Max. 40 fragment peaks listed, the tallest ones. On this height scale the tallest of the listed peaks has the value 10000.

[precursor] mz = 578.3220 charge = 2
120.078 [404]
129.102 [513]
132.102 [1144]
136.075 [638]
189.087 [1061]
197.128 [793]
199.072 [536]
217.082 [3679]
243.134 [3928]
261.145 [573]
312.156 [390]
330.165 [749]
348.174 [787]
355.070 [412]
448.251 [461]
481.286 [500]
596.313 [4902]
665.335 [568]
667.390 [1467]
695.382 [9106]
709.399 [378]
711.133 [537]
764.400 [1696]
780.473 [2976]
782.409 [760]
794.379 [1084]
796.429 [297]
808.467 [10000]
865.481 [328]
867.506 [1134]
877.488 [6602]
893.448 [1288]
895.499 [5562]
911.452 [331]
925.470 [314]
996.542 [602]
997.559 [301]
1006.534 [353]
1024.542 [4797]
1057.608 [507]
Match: GPRAVDVLSEL
Confidence: high, 99%
PTMs: none; Formula: C50H86N14O17; Calculated mass: 1154.6295 Da; Error: -0.1 ppm; Explained intensity: 84%; Backbone bonds with an ion: 6 of 10; Protein match: Pyruvate dehydrogenase phosphatase regulatory subunit, mitochondrial (PDPR, Q8NCN5); Location: 628-638; Organism: Homo sapiens
Fragment ions:
120.078 [404] [n/a]
129.102 [513] [n/a]
132.102 [1144] [y1]
136.075 [638] [n/a]
189.087 [1061] [internal-SE-CO]
197.128 [793] [n/a]
199.072 [536] [internal-SE-H2O]
217.082 [3679] [internal-SE]
243.134 [3928] [y2-H2O]
261.145 [573] [y2]
312.156 [390] [n/a]
330.165 [749] [y3-H2O]
348.174 [787] [y3]
355.070 [412] [n/a]
448.251 [461] [b9++]
481.286 [500] [b5]
596.313 [4902] [b6]
665.335 [568] [n/a]
667.390 [1467] [a7]
695.382 [9106] [b7]
709.399 [378] [n/a]
711.133 [537] [n/a]
764.400 [1696] [n/a]
780.473 [2976] [a8]
782.409 [760] [n/a]
794.379 [1084] [n/a]
796.429 [297] [n/a]
808.467 [10000] [b8]
865.481 [328] [n/a]
867.506 [1134] [a9]
877.488 [6602] [b9-H2O]
893.448 [1288] [n/a]
895.499 [5562] [b9]
911.452 [331] [n/a]
925.470 [314] [n/a]
996.542 [602] [a10]
997.559 [301] [n/a]
1006.534 [353] [b10-H2O]
1024.542 [4797] [b10]
1057.608 [507] [n/a]

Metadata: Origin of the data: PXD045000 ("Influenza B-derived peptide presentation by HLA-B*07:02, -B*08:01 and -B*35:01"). The analysed material came from Homo sapiens. Sample details: strain: C1R.B*07:02; material: B-lymphoblastoid cells; genotype: transfected with HLA-B*07:02; treatment: uninfected; extract: HLA class I peptides immunopurified with W6/32 antibody; fraction: pool 6. Protease: none. Acquired on Q Exactive.